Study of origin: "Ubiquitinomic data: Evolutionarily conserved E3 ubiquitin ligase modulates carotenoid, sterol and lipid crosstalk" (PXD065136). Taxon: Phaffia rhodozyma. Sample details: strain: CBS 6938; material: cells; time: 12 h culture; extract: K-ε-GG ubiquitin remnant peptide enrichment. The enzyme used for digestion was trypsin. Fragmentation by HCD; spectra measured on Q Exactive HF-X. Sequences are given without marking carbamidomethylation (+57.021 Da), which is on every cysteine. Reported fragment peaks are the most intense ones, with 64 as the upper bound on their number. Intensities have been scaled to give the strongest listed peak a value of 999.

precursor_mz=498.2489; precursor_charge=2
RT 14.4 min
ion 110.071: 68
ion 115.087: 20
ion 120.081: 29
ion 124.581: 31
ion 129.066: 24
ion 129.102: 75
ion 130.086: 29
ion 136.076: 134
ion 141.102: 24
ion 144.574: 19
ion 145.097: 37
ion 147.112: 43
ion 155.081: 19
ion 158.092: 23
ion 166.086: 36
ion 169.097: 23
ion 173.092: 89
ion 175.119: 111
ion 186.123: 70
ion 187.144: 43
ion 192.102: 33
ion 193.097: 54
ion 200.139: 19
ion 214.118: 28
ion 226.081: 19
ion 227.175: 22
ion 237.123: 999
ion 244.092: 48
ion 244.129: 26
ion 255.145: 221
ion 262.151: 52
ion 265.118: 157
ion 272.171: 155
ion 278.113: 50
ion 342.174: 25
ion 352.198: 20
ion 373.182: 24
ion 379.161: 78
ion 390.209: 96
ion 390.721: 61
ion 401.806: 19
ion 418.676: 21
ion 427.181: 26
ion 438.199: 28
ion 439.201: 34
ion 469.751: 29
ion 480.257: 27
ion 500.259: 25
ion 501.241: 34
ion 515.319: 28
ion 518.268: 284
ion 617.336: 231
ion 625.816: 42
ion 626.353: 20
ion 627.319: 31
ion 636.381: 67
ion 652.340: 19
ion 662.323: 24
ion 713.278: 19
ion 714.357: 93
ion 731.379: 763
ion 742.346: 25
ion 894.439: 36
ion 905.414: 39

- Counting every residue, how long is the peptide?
  Residue count: 8.

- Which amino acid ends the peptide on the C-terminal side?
  Arginine (R).

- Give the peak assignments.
  - 175.12: y1 +R
- 262.15: y2 +S
- 390.21: y3 +Q
- 518.27: y4 +Q
- 617.34: y5 +V
- 731.38: y6 +N
- 894.44: y7 +Y
- 265.12: b2 +TY
- 379.16: b3 +N
- 158.09: y1-17
- 373.18: y3-17
- 500.26: y4-18
- 501.24: y4-17
- 714.36: y6-17
- 237.12: a2
- 186.12: internal-NV-28
- 214.12: internal-NV
- 278.11: internal-YN
- 342.17: internal-NVQ
- 136.08: imm. Y

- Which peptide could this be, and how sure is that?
  TYNVQQSR - 99%

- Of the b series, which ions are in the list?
  b2 and b3.

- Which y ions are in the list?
  y1, y2, y3, y4, y5, y6 and y7.

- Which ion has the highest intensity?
  Identity of m/z 237.123: a2 - the first 2 residues (TY), charge 1+, minus CO.